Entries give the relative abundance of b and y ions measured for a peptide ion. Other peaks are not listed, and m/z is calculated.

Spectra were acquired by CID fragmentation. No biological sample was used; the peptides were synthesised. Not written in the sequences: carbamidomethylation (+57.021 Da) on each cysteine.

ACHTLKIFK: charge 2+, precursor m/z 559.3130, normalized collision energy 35
232.075:11 [b2]
268.184:1 [y4++]
292.136:1 [b5++]
294.181:22 [y2]
356.184:2 [b6++]
369.134:12 [b3]
375.250:1 [y6++]
407.265:15 [y3]
412.726:5 [b7++]
443.779:100 [y7++]
470.182:16 [b4]
486.260:13 [b8++]
523.794:23 [y8++]
535.360:13 [y4]
583.266:14 [b5]
648.444:19 [y5]
711.361:10 [b6]
749.492:49 [y6]
824.445:29 [b7]
886.551:62 [y7]
971.513:41 [b8]
1046.582:1 [y8]

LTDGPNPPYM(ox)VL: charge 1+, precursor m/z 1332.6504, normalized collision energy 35
598.283:1 [b6]
695.336:2 [b7]
735.375:100 [y6]
792.389:1 [b8]
849.417:1 [y7]
946.470:5 [y8]
955.452:5 [b9]
1003.492:18 [y9]
1102.487:14 [b10]
1118.519:7 [y10]
1201.556:26 [b11]
1219.566:1 [y11]

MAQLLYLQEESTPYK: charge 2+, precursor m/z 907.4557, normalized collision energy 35
310.176:4 [y2]
331.143:5 [b3]
407.229:55 [y3]
427.201:1 [y7++]
444.228:10 [b4]
491.230:1 [y8++]
508.277:40 [y4]
547.772:1 [y9++]
557.312:26 [b5]
595.309:18 [y5]
629.304:1 [y10++]
685.846:1 [y11++]
720.375:31 [b6]
724.351:15 [y6]
806.417:12 [y13++]
833.459:34 [b7]
841.935:2 [y14++]
853.394:29 [y7]
961.518:15 [b8]
981.452:48 [y8]
1090.560:16 [b9]
1094.536:55 [y9]
1219.603:35 [b10]
1257.600:100 [y10]
1306.635:53 [b11]
1370.684:25 [y11]
1407.682:24 [b12]
1483.768:8 [y12]
1504.735:1 [b13]
1611.826:1 [y13]
1667.799:8 [b14]
1682.864:1 [y14]